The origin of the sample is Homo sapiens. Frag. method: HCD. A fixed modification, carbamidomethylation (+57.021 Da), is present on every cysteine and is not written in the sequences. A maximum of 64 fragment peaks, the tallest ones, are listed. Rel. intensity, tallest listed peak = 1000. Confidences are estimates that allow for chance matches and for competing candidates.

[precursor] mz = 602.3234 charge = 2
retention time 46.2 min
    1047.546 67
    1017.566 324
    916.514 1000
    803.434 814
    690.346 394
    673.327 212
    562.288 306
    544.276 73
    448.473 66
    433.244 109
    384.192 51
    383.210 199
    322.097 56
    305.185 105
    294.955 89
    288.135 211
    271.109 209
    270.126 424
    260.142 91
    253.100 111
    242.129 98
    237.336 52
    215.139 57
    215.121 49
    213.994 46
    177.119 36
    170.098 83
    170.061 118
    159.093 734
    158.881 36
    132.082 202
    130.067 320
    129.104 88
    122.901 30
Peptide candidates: unknown